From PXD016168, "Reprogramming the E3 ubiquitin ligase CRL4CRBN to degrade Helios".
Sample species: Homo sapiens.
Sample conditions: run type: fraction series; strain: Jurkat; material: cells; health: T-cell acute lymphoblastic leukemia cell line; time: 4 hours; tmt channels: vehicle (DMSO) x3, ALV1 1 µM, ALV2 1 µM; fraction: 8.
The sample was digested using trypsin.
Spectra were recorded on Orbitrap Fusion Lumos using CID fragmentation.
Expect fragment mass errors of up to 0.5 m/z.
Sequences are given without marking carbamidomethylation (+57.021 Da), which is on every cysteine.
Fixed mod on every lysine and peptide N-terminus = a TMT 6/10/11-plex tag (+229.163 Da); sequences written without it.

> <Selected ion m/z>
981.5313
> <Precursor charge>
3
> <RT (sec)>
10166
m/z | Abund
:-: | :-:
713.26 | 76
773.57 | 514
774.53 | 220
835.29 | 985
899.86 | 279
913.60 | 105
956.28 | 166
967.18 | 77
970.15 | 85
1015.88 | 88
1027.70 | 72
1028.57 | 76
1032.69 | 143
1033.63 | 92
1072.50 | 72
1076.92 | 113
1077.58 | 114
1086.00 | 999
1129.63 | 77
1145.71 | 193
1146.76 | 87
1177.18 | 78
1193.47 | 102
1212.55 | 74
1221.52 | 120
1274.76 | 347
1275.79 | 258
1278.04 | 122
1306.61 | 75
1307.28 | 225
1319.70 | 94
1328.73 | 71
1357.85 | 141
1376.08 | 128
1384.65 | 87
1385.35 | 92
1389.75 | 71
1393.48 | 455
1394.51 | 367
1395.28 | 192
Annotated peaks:
b10²⁺: 713.26
y7: 773.57
y7 M+1: 774.53
b12²⁺: 835.29
b13²⁺: 899.86
b6: 913.60
b14²⁺: 956.28
y18²⁺: 1015.88
b7: 1027.70
y10: 1032.69
y10 M+1: 1033.63
b17²⁺: 1086.00
y11: 1145.71
y11 M+1: 1146.76
y21²⁺: 1193.47
b20²⁺: 1221.52
y12: 1274.76
y12 M+1: 1275.79
b21²⁺: 1278.04
y23²⁺: 1306.61
b23²⁺: 1384.65
y13: 1389.75
Top candidate: TNIQNLNQLREDELGSDISALTLR
Match probability: 0.99
Molecular formula: C121[13C]4H213N36[15N]O44
Monoisotopic mass: 2941.5672 Da
Precursor mass error: +1.7 ppm
Bonds covered: 13 of 23
Protein match: A-kinase anchor protein 9 (AKAP9, Q99996)
Organism: Homo sapiens
Measured neutral mass: 2941.572 Da